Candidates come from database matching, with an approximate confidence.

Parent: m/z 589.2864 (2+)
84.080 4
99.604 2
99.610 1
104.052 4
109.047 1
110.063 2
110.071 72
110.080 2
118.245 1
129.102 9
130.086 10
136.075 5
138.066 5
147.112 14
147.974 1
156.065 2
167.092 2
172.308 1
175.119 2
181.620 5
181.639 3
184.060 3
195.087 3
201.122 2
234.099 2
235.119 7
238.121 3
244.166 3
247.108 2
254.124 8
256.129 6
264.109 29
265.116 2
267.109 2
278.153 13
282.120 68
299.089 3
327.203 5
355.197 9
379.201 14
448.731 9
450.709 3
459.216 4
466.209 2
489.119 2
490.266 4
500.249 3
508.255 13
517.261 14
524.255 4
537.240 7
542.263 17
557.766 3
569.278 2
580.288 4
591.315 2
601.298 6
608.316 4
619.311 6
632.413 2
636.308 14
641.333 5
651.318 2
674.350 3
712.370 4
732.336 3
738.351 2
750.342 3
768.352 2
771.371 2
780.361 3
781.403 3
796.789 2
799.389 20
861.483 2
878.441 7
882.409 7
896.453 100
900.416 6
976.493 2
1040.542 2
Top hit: SGHPSAVYTMK
Confidence: confident, 99%
Elemental formula: C51H80N14O16S | Calculated monoisotopic mass: 1176.5597 Da | Precursor error: -1.3 ppm | Explained intensity: 80% | Neutral mass: 1176.558 Da
Peak labels:
imm(K-17)	84.08
imm(M)	104.05
imm(H)	110.07
y1-18	129.10
y1-17	130.09
imm(Y)	136.08
y1	147.11
internal GH-28	167.09
internal GH	195.09
internal HP	235.12
internal YT-18	247.11
a3	254.12
internal PSA	256.13
b3-18	264.11
internal YT	265.12
y2	278.15
b3	282.12
internal PSAV	355.20
y3	379.20
y8(2+)	448.73
b9(2+)	450.71
b5	466.21
y9-18(2+)	508.26
y9(2+)	517.26
y4-18	524.26
b6	537.24
y4	542.26
p-18(2+)	580.29
a7	608.32
internal PSAVYT	619.31
b7	636.31
y5	641.33
y6	712.37
y8-18	878.44
b9-18	882.41
y8	896.45
b9	900.42

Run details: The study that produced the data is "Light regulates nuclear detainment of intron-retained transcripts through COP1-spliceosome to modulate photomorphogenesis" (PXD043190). The sample was sourced from Arabidopsis thaliana. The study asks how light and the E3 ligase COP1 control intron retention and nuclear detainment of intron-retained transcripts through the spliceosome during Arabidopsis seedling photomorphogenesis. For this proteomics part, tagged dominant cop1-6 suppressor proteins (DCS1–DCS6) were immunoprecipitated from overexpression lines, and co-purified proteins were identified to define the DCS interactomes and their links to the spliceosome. Conditions of this sample: genotype: DCS3 overexpression (HA tag); treatment: immunoprecipitation bait DCS3 (HA tag). Enzymatic digestion was performed using trypsin. Precursors were fragmented using HCD; instrument: Orbitrap Fusion.